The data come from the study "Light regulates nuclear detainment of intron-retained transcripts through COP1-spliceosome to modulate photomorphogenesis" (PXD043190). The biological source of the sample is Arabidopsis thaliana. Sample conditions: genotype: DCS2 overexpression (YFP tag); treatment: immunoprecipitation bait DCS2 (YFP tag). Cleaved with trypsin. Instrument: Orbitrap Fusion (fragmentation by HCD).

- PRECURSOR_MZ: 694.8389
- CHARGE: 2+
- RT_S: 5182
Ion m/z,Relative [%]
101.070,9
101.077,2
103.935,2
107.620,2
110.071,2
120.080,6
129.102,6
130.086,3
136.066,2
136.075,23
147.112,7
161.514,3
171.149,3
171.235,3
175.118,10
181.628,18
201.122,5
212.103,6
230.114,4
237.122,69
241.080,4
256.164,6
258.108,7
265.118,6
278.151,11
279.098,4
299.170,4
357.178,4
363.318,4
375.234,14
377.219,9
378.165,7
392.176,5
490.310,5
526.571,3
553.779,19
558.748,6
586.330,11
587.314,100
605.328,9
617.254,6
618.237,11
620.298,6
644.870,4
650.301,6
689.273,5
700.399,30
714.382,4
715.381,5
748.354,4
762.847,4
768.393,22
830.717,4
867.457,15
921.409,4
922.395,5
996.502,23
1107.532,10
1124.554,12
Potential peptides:
1) TYQEVYDIVMK (prob. 0.99)
Molecular formula: C63H97N13O20S | Calculated monoisotopic mass: 1387.6694 Da | Precursor error: -4.4 ppm | Matched intensity: 62% | Bond coverage: 8 of 10 | Cleavage: one end was not made by the enzyme | Order not shown by the fragments: T1-Y2, D7-I8
Peak assignments: y1 at 147.112 | y2 at 278.151 | y3 at 377.219 | y5 at 605.328 | y6 at 768.393 | y7 at 867.457 | y8 at 996.502 | y9 at 1124.554 | b2 at 265.118 | y1-H2O at 129.102 | y1-NH3 at 130.086 | y5-H2O at 587.314 | y9-NH3 at 1107.532 | y9-H2O²⁺ at 553.779 | a2 at 237.122 | QE internal at 258.108 | YD internal at 279.098 | VYD internal at 378.165 | EVY internal at 392.176 | immonium Q at 101.070 | immonium Y at 136.075